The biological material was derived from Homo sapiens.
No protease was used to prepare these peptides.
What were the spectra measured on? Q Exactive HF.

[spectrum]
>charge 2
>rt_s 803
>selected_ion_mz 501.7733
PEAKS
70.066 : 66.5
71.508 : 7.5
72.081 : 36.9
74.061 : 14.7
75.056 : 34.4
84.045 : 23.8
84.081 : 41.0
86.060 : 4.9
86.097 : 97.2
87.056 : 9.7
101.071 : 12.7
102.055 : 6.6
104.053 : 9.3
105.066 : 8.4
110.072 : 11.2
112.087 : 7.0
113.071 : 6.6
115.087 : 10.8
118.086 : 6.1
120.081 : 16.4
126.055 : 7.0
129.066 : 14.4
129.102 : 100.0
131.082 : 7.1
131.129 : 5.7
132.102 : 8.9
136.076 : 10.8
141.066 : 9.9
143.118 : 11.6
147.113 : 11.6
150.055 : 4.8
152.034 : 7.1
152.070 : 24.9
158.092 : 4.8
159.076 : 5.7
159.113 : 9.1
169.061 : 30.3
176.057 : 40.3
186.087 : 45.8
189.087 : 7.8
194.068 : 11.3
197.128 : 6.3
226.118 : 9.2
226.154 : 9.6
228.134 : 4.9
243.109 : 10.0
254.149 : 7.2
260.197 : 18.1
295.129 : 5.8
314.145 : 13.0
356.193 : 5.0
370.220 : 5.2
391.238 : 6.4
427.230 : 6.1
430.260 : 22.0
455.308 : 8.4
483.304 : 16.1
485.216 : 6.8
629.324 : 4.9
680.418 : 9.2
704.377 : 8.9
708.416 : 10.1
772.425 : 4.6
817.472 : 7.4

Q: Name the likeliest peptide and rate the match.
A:
1. GQLNQAMKI (near certain)

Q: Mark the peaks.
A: imm(L/I) = 86.097, b2 = 186.087, imm(K-NH3) = 84.081, b2-NH3 = 169.061, imm(Q-NH3) = 84.045, y2 = 260.197, int(NQA) = 314.145, imm(Q) = 101.071, imm(N) = 87.056, imm(M) = 104.053, y6 = 704.377, y1 = 132.102, y3 = 391.238, int(LNQA) = 427.230, int(QLN) = 356.193, a2 = 158.092

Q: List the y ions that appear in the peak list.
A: y1, y2, y3 and y6.

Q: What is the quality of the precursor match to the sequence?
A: By calculation the m/z is 501.7737, which means an error of -0.8 ppm.

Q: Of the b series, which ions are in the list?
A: b2.

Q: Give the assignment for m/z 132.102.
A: The identity of the m/z 132.102 peak is y1: the last residue (I), charge 1+.